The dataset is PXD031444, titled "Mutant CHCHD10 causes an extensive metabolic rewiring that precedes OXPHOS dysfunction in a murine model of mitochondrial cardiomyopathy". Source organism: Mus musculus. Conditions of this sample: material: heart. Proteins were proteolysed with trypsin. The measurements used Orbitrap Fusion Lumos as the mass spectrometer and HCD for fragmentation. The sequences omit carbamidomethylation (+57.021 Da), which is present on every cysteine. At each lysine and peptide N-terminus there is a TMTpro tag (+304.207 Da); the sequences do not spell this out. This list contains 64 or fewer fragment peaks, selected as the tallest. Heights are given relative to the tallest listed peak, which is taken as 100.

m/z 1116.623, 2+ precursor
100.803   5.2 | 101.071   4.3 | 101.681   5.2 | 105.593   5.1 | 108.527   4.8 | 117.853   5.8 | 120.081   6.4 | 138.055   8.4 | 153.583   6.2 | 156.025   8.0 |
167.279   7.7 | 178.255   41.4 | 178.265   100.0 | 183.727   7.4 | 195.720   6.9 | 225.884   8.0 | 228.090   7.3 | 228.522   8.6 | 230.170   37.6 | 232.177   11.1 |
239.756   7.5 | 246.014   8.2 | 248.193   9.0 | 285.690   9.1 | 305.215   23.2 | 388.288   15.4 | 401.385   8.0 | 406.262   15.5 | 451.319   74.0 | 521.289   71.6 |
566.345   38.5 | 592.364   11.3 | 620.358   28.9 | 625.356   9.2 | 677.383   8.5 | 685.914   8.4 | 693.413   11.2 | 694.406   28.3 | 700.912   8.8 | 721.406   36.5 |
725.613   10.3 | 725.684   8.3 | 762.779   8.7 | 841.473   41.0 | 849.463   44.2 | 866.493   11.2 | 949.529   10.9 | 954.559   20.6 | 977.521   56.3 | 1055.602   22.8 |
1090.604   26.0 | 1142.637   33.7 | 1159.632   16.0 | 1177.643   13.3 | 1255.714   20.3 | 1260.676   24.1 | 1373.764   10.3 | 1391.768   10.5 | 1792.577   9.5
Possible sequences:
* TDVTQQLSTLFQDK (prob. 99%)
Modifications: only the fixed ones; Formula: C86[13C]14H164N20[15N]4O32; Calculated monoisotopic mass: 2231.2295 Da; From protein: Apolipoprotein A-IV (Apoa4, P06728); Organism: Mus musculus; Neutral mass: 2231.231 Da; Residues the ladder does not order: none
Fragment ions: 451.319 (y1+), 521.289 (b2+), 977.521 (b6+), 849.463 (b5+), 841.473 (y4+), 566.345 (y2+), 721.406 (b4+), 1142.637 (y7+), 620.358 (b3+), 694.406 (y3+), 1090.604 (b7+), 1260.676 (b9-H2O+), 305.215 (tag ion), 1055.602 (y6+), 954.559 (y5+), 1255.714 (y8+), 1159.632 (b8-H2O+), 406.262 (b1+), 1177.643 (b8+), 592.364 (a3+), 693.413 (a4+), 949.529 (a6+), 1391.768 (b10+), 1373.764 (b10-H2O+), 677.383 (y3-NH3+), 120.081 (imm(F)), 101.071 (imm(Q))